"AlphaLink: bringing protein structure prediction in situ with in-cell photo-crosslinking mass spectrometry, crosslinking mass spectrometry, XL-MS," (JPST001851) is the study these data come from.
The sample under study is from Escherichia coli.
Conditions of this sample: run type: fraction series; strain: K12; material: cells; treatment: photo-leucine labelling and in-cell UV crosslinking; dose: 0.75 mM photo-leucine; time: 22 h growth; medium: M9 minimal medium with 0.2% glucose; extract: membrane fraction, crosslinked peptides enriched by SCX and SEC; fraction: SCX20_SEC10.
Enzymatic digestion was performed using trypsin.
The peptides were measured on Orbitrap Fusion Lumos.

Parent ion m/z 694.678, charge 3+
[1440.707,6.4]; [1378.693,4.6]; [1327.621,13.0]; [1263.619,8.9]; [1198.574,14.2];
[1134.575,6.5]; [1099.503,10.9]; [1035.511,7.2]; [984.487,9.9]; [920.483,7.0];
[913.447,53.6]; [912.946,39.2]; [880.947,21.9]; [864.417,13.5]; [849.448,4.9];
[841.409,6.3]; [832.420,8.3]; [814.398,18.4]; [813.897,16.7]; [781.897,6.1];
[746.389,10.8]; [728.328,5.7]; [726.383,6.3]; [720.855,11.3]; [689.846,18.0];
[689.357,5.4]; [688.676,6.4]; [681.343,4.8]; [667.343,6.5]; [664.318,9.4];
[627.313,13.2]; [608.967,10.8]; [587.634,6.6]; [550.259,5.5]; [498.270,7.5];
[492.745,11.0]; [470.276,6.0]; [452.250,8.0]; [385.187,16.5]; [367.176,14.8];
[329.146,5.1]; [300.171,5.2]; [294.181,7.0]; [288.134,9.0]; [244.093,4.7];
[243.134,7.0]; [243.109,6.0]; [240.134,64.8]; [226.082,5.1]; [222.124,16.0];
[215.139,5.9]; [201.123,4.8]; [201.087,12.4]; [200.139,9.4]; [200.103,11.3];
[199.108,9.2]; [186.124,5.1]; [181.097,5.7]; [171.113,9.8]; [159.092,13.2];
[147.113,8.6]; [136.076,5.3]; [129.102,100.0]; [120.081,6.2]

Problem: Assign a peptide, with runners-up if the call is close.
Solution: EKPTWLEVDAGKM[Oxidation]EGTFK (confident, 99%)

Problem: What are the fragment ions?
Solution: 147.113 [y1 +K] | 294.181 [y2 +F] | 452.250 [y4 +GT] | 728.328 [y6 +M[Oxidation]E] | 913.447 [y8 +GK] | 984.487 [y9 +A] | 492.745 [y9++] | 1099.503 [y10 +D] | 550.259 [y10++] | 1198.574 [y11 +V] | 1327.621 [y12 +E] | 664.318 [y12++] | 1440.707 [y13 +L] | 720.855 [y13++] | 813.897 [y14++ +W] | 864.417 [y15++ +T] | 912.946 [y16++ +P] | 608.967 [y16+++] | 129.102 [y1-H2O] | 849.448 [y8-CH4SO] | 920.483 [y9-CH4SO] | 1035.511 [y10-CH4SO] | 1134.575 [y11-CH4SO] | 1263.619 [y12-CH4SO] | 781.897 [y14-CH4SO++] | 832.420 [y15-CH4SO++] | 880.947 [y16-CH4SO++] | 240.134 [b2-H2O] | 688.676 [prec-H2O+++] | 171.113 [PT-CO internal] | 181.097 [PT-H2O internal] | 186.124 [GK internal] | 199.108 [PT internal] | 215.139 [LE-CO internal] | 243.134 [LE internal] | 244.093 [DAG internal] | 288.134 [TW internal] | 300.171 [WL internal] | 367.176 [PTW-H2O internal] | 385.187 [PTW internal] | 498.270 [PTWL internal] | 627.313 [PTWLE internal] | 726.383 [PTWLEV internal] | 120.081 [Imm-F] | 159.092 [Imm-W] | 814.398 [y14++ iso1]